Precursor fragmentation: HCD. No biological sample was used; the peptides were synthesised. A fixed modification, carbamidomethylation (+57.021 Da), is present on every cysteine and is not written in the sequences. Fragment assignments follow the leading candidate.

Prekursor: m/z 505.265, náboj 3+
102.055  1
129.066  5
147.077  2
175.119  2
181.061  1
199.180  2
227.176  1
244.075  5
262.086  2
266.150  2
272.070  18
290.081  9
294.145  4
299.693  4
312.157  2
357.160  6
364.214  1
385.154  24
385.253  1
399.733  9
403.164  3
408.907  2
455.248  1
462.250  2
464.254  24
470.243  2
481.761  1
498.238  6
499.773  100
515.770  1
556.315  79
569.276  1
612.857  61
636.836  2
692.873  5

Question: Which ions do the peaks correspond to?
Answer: 175.119 [y1+ +R] | 385.253 [y3+ +PL] | 299.693 [y5++ +GR] | 364.214 [y6++ +E] | 399.733 [y7++ +A] | 464.254 [y8++ +E] | 499.773 [y9++ +A] | 556.315 [y10++ +L] | 612.857 [y11++ +L] | 408.907 [y11+++] | 692.873 [y12++ +C] | 462.250 [y12+++] | 290.081 [b2+ +EC] | 403.164 [b3+ +L] | 455.248 [y8-H2O++] | 272.070 [b2-H2O+] | 385.154 [b3-H2O+] | 498.238 [b4-H2O+] | 569.276 [b5-H2O+] | 102.055 [a1+] | 262.086 [a2+] | 199.180 [LL-CO internal] | 227.176 [LL internal]

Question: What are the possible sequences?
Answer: ECLLAEAEGRPLR
Assignment confidence: 0.99